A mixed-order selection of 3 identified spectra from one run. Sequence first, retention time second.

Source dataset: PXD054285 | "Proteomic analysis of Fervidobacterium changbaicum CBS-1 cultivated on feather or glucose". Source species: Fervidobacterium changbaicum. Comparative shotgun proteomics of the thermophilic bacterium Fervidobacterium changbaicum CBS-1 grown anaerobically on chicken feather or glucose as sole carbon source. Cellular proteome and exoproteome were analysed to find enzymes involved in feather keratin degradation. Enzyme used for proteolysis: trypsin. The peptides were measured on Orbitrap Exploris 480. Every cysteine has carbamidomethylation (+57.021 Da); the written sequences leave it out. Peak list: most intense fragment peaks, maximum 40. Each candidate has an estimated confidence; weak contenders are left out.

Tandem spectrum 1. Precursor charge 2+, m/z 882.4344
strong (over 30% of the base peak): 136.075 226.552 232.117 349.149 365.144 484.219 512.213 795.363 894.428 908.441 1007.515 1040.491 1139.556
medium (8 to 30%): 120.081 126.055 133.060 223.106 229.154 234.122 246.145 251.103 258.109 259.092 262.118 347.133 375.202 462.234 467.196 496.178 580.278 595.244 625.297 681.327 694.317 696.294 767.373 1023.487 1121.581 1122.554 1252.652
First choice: YSNFIVTVEDHNVLN
Conf.: 99%
Assigned peaks: 133.060 y1; 246.145 y2; 1040.491 y9; 1139.556 y10; 1252.652 y11; 251.103 b2; 365.144 b3; 512.213 b4; 625.297 b5; 694.317 y6-17; 1122.554 y10-17; 347.133 b3-18; 223.106 a2; 484.219 a4; 349.149 internal SNF; 375.202 internal NFI; 462.234 internal SNFI; 496.178 internal EDHN; 120.081 F immonium; 136.075 Y immonium
Elution time: 82.5 minutes

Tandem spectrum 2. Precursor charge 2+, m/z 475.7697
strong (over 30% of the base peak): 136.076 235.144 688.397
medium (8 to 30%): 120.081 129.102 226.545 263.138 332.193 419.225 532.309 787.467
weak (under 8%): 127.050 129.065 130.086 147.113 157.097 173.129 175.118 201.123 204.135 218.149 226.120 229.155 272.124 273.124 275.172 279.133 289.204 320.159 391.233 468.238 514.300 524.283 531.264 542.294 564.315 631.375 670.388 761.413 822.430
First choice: YVGVLSGGAK
Conf.: 99%
Assigned peaks: 147.113 y1; 218.149 y2; 275.172 y3; 332.193 y4; 631.375 y7; 688.397 y8; 787.467 y9; 263.138 b2; 320.159 b3; 419.225 b4; 532.309 b5; 129.102 y1-18; 130.086 y1-17; 201.123 y2-17; 670.388 y8-18; 514.300 b5-18; 235.144 a2; 391.233 a4; 129.065 internal GA; 157.097 internal VG; 136.076 Y immonium
Elution time: 34.6 minutes

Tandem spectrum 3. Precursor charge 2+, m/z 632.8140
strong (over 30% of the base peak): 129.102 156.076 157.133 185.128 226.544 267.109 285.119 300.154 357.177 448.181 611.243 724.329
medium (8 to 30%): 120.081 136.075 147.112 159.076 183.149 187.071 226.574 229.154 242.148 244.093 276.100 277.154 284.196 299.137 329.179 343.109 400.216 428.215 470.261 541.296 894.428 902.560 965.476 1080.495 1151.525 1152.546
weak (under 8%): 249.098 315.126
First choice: LADAGLIYYEH
Conf.: 99%
Assigned peaks: 156.076 y1; 285.119 y2; 448.181 y3; 611.243 y4; 724.329 y5; 894.428 y7; 965.476 y8; 1080.495 y9; 1151.525 y10; 185.128 b2; 300.154 b3; 428.215 b5; 541.296 b6; 267.109 y2-18; 157.133 a2; 400.216 a5; 159.076 internal AD-28; 187.071 internal AD; 242.148 internal AGL; 244.093 internal DAG; 277.154 internal IY; 284.196 internal GLI; 315.126 internal ADAG; 357.177 internal DAGL; 136.075 Y immonium
Elution time: 65.3 minutes